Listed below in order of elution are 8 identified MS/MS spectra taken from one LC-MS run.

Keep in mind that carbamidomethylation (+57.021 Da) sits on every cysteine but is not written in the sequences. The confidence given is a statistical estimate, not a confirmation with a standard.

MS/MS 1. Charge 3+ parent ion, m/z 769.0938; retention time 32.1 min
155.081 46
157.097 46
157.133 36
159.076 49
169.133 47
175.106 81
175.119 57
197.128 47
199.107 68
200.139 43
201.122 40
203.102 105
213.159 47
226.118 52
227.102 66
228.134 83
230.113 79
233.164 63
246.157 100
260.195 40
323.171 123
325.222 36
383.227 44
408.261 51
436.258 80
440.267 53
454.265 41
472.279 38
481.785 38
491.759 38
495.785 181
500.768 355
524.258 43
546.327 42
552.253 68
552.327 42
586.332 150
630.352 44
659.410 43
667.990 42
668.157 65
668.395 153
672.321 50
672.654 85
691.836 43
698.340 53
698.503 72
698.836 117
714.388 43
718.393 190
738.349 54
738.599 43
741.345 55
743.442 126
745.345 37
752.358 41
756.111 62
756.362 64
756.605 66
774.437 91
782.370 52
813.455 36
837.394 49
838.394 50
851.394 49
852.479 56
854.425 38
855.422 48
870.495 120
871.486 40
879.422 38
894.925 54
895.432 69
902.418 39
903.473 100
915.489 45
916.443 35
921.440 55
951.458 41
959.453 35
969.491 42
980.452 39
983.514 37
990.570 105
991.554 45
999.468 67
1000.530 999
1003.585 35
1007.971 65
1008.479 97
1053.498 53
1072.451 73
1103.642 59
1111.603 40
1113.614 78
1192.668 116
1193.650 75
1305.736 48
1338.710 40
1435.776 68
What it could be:
#1 TTPVKEITPPQIPEDLNTAIK (confidence 99%)
Marked peaks:
* 260.195 = y2
* 546.327 = y5
* 659.410 = y6
* 774.437 = y7
* 903.473 = y8
* 1000.530 = y9
* 500.768 = y9++
* 1113.614 = y10
* 1338.710 = y12
* 1435.776 = y13
* 718.393 = y13++
* 203.102 = b2
* 870.495 = b8
* 1192.668 = b11
* 1305.736 = b12
* 983.514 = y9-NH3
* 491.759 = y9-H2O++
* 852.479 = b8-H2O
* 871.486 = b16-H2O++
* 175.106 = a2
* 323.171 = int PPQ
* 325.222 = int PVK
* 436.258 = int PPQI
* 454.265 = int PVKE
* 472.279 = int KEIT
* 668.395 = int PVKEIT

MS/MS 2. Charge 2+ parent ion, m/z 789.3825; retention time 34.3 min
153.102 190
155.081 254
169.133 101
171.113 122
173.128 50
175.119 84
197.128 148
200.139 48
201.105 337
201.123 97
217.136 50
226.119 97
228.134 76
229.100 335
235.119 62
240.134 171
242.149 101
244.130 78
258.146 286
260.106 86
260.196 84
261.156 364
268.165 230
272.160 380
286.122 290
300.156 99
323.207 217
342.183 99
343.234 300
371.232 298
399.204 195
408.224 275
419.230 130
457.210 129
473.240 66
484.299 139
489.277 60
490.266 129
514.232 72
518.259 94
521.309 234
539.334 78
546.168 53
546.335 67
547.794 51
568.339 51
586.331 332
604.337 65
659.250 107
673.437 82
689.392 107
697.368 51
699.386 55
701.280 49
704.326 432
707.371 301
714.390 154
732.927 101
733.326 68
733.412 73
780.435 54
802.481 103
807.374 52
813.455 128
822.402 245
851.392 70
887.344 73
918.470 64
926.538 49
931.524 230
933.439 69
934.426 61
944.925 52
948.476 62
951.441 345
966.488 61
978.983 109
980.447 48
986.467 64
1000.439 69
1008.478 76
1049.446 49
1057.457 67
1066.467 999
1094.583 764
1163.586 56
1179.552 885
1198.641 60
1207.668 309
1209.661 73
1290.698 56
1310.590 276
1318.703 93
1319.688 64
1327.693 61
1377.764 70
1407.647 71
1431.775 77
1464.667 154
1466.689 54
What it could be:
#1 IGPMLDEDGELFNK (confidence 99%)
Marked peaks:
* 261.156 = y2
* 408.224 = y3
* 521.309 = y4
* 707.371 = y6
* 822.402 = y7
* 951.441 = y8
* 1066.467 = y9
* 1179.552 = y10
* 1310.590 = y11
* 1407.647 = y12
* 704.326 = y12++
* 1464.667 = y13
* 171.113 = b2
* 268.165 = b3
* 399.204 = b4
* 1057.457 = b10
* 244.130 = y2-NH3
* 933.439 = y8-H2O
* 1049.446 = y9-NH3
* 153.102 = b2-H2O
* 286.122 = int GPM
* 300.156 = int GEL
* 342.183 = int PML
* 457.210 = int PMLD
* 701.280 = int PMLDED

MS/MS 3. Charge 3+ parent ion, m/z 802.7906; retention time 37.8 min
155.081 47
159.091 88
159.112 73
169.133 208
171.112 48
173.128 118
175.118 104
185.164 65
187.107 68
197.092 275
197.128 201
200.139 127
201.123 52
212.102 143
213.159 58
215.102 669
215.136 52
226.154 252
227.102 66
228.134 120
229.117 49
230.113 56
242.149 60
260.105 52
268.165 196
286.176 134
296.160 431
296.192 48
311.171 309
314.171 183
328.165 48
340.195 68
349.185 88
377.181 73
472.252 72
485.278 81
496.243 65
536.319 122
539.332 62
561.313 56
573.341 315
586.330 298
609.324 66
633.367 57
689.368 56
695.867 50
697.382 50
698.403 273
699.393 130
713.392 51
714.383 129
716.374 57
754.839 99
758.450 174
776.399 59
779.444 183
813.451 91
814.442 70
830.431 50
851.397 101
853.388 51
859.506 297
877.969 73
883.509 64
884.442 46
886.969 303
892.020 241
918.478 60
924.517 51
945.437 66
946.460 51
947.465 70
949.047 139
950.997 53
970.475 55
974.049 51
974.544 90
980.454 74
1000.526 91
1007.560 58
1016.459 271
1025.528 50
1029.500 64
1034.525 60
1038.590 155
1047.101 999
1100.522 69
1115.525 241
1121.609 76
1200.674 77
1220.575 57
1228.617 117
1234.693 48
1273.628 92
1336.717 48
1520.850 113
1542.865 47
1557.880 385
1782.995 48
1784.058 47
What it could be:
#1 [+42.0106]-ATVPVNPKPFLNNLTGKPVMVK (confidence 90%)
Marked peaks:
* 573.341 = y5
* 758.450 = y7
* 859.506 = y8
* 1200.674 = y11
* 1557.880 = y14
* 779.444 = y14++
* 892.020 = y16++
* 949.047 = y17++
* 1047.101 = y19++
* 698.403 = y19+++
* 215.102 = b2
* 314.171 = b3
* 883.509 = y16-NH3++
* 1038.590 = y19-NH3++
* 197.092 = b2-H2O
* 296.160 = b3-H2O
* 187.107 = a2
* 286.176 = a3
* 311.171 = int PVN
* 340.195 = int NPK
* 472.252 = int PFLN
* 536.319 = int PVNPK
* 633.367 = int PVNPKP

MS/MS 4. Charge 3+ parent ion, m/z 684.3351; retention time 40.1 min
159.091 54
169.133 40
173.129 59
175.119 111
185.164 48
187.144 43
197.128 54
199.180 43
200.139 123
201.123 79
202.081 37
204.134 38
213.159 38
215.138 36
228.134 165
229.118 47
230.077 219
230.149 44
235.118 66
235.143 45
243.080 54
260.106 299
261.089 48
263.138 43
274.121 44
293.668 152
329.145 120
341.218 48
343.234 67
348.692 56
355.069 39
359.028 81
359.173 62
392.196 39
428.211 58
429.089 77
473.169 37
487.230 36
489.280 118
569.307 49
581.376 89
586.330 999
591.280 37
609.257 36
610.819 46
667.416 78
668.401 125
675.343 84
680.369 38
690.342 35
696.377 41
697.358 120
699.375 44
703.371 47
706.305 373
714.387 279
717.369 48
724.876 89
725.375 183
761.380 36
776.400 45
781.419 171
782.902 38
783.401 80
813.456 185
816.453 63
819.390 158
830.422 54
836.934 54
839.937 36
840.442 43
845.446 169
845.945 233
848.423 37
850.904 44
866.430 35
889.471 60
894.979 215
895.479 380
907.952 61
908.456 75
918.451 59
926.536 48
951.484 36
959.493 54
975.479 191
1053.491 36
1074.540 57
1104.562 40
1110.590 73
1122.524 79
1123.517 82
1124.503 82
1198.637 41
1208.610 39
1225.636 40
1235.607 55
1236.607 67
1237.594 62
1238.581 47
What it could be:
#1 DNVVYVASEVGVLPMDESK (confidence 99%)
Marked peaks:
* 609.257 = y5
* 706.305 = y6
* 819.390 = y7
* 918.451 = y8
* 975.479 = y9
* 1074.540 = y10
* 230.077 = b2
* 329.145 = b3
* 428.211 = b4
* 591.280 = b5
* 690.342 = b6
* 761.380 = b7
* 848.423 = b8
* 959.493 = y18-H2O++
* 202.081 = a2

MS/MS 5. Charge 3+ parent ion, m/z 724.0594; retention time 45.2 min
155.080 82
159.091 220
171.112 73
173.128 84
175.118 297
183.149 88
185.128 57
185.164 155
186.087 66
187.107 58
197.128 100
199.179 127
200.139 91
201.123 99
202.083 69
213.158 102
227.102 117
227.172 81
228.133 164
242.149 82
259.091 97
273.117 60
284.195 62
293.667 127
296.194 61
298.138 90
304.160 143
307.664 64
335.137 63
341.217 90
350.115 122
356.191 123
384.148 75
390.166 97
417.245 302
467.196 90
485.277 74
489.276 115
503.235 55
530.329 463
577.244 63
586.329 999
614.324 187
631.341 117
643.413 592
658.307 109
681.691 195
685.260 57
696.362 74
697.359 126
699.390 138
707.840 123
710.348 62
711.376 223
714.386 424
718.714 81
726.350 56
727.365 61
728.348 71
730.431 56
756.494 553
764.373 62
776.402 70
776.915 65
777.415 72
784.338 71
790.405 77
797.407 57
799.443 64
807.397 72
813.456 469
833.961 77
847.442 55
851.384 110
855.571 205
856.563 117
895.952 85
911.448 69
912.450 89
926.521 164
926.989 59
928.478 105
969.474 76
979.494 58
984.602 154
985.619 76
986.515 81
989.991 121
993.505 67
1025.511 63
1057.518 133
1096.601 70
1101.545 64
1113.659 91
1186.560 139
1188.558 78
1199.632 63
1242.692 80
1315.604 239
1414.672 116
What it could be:
#1 KLPEYPAEEEEVLLLLER (confidence 99%)
Marked peaks:
* 175.118 = y1
* 304.160 = y2
* 417.245 = y3
* 530.329 = y4
* 643.413 = y5
* 756.494 = y6
* 855.571 = y7
* 984.602 = y8
* 1113.659 = y9
* 1242.692 = y10
* 631.341 = b5
* 799.443 = b7
* 928.478 = b8
* 1057.518 = b9
* 1186.560 = b10
* 1315.604 = b11
* 658.307 = b11++
* 1414.672 = b12
* 707.840 = b12++
* 764.373 = b13++
* 614.324 = b5-NH3
* 307.664 = b5-NH3++
* 711.376 = b6-NH3
* 356.191 = b6-NH3++
* 911.448 = b8-NH3
* 298.138 = int PAE
* 390.166 = int PEY

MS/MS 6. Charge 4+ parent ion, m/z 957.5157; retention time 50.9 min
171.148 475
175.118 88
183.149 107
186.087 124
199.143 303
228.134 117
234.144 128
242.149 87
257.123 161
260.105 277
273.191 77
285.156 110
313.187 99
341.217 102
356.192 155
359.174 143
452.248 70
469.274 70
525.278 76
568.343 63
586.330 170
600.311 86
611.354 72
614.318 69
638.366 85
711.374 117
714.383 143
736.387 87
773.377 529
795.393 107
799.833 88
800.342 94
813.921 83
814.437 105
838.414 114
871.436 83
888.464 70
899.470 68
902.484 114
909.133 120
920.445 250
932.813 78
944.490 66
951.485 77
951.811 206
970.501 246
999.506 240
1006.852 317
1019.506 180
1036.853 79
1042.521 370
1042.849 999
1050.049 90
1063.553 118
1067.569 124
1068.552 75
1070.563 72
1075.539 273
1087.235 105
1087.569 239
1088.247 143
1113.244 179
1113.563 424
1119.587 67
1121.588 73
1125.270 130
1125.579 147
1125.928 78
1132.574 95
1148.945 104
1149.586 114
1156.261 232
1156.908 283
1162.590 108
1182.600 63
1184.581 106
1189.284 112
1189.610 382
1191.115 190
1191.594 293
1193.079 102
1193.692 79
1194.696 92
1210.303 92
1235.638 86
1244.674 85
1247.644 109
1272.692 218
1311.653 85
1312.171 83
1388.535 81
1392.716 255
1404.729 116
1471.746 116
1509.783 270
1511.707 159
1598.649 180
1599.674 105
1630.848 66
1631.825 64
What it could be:
#1 VVGQALAGIPLWQLGPESRHPEVPYIVFPGNVGDSK (confidence 90%)
Marked peaks:
* 234.144 = y2
* 773.377 = y8
* 920.445 = y9
* 1019.506 = y10
* 1392.716 = y13
* 1162.590 = y21++
* 1191.115 = y22++
* 1247.644 = y23++
* 1311.653 = y24++
* 1404.729 = y25++
* 1509.783 = y27++
* 1006.852 = y27+++
* 1063.553 = y29+++
* 1087.235 = y30+++
* 1210.303 = y34+++
* 199.143 = b2
* 568.343 = b6
* 1182.600 = y22-NH3++
* 171.148 = a2
* 242.149 = int LAG
* 257.123 = int GQA
* 285.156 = int VGQ
* 313.187 = int QAL
* 356.192 = int VGQA
* 525.278 = int PLWQ
* 638.366 = int PLWQL
* 1087.569 = y30+++ isotope

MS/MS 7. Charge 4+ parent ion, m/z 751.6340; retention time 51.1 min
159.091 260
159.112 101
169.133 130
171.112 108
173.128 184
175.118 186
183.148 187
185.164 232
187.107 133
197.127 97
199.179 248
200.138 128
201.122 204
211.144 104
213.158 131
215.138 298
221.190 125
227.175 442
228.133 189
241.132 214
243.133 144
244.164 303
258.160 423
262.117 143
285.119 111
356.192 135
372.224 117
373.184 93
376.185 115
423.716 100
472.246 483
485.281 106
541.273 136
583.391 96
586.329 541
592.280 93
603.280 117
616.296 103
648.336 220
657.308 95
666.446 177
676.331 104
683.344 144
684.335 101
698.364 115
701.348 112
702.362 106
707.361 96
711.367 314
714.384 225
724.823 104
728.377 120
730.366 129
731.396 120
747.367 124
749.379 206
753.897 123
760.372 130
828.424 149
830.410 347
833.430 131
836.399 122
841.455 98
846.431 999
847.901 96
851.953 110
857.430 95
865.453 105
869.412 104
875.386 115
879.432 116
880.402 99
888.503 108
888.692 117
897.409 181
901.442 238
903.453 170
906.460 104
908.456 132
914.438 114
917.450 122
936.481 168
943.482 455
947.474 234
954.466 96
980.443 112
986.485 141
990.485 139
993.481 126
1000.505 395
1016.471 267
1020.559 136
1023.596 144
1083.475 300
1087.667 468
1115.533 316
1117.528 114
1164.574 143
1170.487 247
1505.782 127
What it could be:
#1 WVSGTGIEAIGDKLLNSFDGPPTFEQPK (confidence 90%)
Marked peaks:
* 244.164 = y2
* 372.224 = y3
* 648.336 = y5
* 749.379 = y6
* 846.431 = y7
* 423.716 = y7++
* 943.482 = y8
* 472.246 = y8++
* 1000.505 = y9
* 1115.533 = y10
* 373.184 = b3
* 701.348 = b7
* 830.410 = b8
* 901.442 = b9
* 714.384 = b14++
* 828.424 = y7-H2O
* 986.485 = y18-H2O++
* 683.344 = b7-H2O
* 936.481 = b18-NH3++
* 258.160 = a2
* 747.367 = precursor-NH3++++
* 159.091 = immonium W

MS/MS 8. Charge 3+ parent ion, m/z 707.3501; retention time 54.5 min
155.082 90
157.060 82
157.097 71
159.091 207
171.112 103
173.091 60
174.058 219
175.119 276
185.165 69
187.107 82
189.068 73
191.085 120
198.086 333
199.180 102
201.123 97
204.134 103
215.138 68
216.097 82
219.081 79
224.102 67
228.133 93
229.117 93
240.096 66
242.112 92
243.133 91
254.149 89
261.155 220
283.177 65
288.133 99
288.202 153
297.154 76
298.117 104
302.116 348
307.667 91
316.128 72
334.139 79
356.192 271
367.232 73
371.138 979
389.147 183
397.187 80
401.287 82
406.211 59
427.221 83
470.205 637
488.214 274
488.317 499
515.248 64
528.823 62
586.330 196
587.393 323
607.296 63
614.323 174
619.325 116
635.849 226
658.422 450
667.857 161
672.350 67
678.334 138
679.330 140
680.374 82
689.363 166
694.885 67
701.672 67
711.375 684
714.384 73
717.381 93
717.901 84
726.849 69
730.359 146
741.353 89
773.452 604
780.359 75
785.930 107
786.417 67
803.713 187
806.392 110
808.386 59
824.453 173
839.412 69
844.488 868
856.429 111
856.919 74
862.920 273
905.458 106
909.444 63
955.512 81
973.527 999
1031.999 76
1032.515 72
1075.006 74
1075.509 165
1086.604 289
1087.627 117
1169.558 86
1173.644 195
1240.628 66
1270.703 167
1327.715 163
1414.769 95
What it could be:
#1 [+42.0106]-MQSVMSSGPSLEADAVSILR (confidence 99%)
Marked peaks:
* 175.119 = y1
* 288.202 = y2
* 401.287 = y3
* 488.317 = y4
* 587.393 = y5
* 658.422 = y6
* 773.452 = y7
* 844.488 = y8
* 973.527 = y9
* 1086.604 = y10
* 1173.644 = y11
* 1270.703 = y12
* 635.849 = y12++
* 1327.715 = y13
* 1414.769 = y14
* 174.058 = b1
* 302.116 = b2
* 389.147 = b3
* 488.214 = b4
* 955.512 = y9-H2O
* 371.138 = b3-H2O
* 470.205 = b4-H2O
* 701.672 = precursor-NH3+++
* 155.082 = int GP
* 171.112 = int AV
* 187.107 = int SV
* 191.085 = int MS-CO
* 198.086 = int QS-H2O
* 201.123 = int SL
* 215.138 = int LE-CO
* 216.097 = int QS
* 219.081 = int MS
* 224.102 = int SGP-H2O
* 242.112 = int SGP
* 243.133 = int LE
* 427.221 = int PSLE

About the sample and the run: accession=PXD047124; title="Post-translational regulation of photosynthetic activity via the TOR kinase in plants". Taxonomy: Nicotiana benthamiana. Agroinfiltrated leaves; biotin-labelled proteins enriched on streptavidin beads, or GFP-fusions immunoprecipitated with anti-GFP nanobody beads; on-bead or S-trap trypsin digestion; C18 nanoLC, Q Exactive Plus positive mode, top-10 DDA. Sample details: material: leaf; treatment: vehicle (DMSO). The digesting enzyme was trypsin. Fragmentation method: HCD.